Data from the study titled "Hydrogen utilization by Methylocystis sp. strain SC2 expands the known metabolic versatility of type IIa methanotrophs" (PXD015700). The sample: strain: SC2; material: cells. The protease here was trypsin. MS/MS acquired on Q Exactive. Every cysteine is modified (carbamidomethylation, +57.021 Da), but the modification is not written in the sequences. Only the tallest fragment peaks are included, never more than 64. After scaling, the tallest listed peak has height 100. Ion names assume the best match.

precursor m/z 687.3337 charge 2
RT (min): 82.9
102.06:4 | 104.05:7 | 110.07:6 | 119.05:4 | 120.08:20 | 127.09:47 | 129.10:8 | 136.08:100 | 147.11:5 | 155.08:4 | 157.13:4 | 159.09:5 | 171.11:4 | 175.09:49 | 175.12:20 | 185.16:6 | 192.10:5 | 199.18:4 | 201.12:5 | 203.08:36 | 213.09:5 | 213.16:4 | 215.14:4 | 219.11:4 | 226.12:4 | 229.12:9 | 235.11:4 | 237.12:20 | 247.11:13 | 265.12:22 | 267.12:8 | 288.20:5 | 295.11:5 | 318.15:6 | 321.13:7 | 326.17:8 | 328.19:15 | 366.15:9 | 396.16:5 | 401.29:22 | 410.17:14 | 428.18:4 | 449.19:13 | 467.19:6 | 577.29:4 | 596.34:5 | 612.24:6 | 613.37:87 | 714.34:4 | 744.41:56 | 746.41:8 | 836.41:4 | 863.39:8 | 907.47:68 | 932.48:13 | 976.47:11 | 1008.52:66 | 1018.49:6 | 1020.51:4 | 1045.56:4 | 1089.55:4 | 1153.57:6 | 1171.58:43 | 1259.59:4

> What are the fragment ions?
104.05 [imm. M], 136.08 [imm. Y], 175.09 [a2], 175.12 [y1], 201.12 [internal-DI-CO], 203.08 [b2], 213.09 [internal-PD], 229.12 [internal-DI], 237.12 [internal-YT-CO], 247.11 [internal-YT-H2O], 265.12 [internal-YT], 267.12 [internal-MY-CO], 288.20 [y2], 295.11 [internal-MY], 326.17 [internal-PDI], 366.15 [b3], 396.16 [internal-MYT], 401.29 [y3], 410.17 [internal-YTY-H2O], 428.18 [internal-YTY], 449.19 [b4-H2O], 467.19 [b4], 577.29 [y9-H2O²⁺], 596.34 [y5-NH3], 612.24 [b5-H2O], 613.37 [y5], 744.41 [y6], 907.47 [y7], 1008.52 [y8], 1153.57 [y9-H2O], 1171.58 [y9]

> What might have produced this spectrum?
1) AMYTYMPDIIR (99%)